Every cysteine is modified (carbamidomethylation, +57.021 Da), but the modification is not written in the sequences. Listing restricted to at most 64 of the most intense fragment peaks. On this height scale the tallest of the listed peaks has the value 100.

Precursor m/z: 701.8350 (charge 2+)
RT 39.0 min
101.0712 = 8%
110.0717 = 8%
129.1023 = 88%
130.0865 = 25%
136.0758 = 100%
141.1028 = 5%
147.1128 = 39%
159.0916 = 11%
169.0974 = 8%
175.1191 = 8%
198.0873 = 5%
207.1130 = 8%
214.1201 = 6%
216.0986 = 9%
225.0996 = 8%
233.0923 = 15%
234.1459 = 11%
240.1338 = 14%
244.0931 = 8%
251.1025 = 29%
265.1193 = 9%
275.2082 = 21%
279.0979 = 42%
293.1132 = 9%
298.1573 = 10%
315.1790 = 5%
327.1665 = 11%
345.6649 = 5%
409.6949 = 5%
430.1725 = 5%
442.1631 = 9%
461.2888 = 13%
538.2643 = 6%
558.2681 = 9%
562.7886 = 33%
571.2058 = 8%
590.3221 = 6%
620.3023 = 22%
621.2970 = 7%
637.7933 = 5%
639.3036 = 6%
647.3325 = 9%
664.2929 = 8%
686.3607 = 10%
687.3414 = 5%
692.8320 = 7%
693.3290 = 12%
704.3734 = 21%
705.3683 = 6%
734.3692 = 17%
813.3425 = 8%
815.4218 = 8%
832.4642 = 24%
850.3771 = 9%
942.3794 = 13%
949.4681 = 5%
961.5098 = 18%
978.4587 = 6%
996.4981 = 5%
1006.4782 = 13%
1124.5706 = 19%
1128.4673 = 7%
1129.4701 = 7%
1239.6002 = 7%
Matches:
1) YDYEKNEWKK - 99%
Molecular formula: C65H91N15O20
Share of listed intensity explained: 73%
Neutral mass: 1401.655 Da
Order not shown by the fragments: none
Interpreted peaks:
101.0712 = 8% = n/a
110.0717 = 8% = n/a
129.1023 = 88% = y1-H2O
130.0865 = 25% = y1-NH3
136.0758 = 100% = imm(Y)
141.1028 = 5% = n/a
147.1128 = 39% = y1
159.0916 = 11% = imm(W)
169.0974 = 8% = n/a
175.1191 = 8% = n/a
198.0873 = 5% = n/a
207.1130 = 8% = n/a
214.1201 = 6% = n/a
216.0986 = 9% = NE-CO internal
225.0996 = 8% = n/a
233.0923 = 15% = n/a
234.1459 = 11% = n/a
240.1338 = 14% = n/a
244.0931 = 8% = NE internal
251.1025 = 29% = a2
265.1193 = 9% = YE-CO internal
275.2082 = 21% = y2
279.0979 = 42% = b2
293.1132 = 9% = YE internal
298.1573 = 10% = n/a
315.1790 = 5% = WK internal
327.1665 = 11% = n/a
345.6649 = 5% = n/a
409.6949 = 5% = n/a
430.1725 = 5% = NEW internal
442.1631 = 9% = b3
461.2888 = 13% = y3
538.2643 = 6% = n/a
558.2681 = 9% = KNEW internal
562.7886 = 33% = y8++
571.2058 = 8% = b4
590.3221 = 6% = y4
620.3023 = 22% = y9++
621.2970 = 7% = n/a
637.7933 = 5% = n/a
639.3036 = 6% = n/a
647.3325 = 9% = n/a
664.2929 = 8% = n/a
686.3607 = 10% = y5-H2O
687.3414 = 5% = y5-NH3
692.8320 = 7% = precursor-H2O++
693.3290 = 12% = precursor-NH3++
704.3734 = 21% = y5
705.3683 = 6% = n/a
734.3692 = 17% = n/a
813.3425 = 8% = b6
815.4218 = 8% = n/a
832.4642 = 24% = y6
850.3771 = 9% = n/a
942.3794 = 13% = b7
949.4681 = 5% = n/a
961.5098 = 18% = y7
978.4587 = 6% = n/a
996.4981 = 5% = n/a
1006.4782 = 13% = n/a
1124.5706 = 19% = y8
1128.4673 = 7% = b8
1129.4701 = 7% = b8 isotope
1239.6002 = 7% = y9

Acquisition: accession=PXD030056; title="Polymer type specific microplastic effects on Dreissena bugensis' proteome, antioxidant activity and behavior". The biological material was derived from Dreissena rostriformis bugensis. The protein sample was treated with trypsin for digestion. MS/MS acquired on Q Exactive HF-X.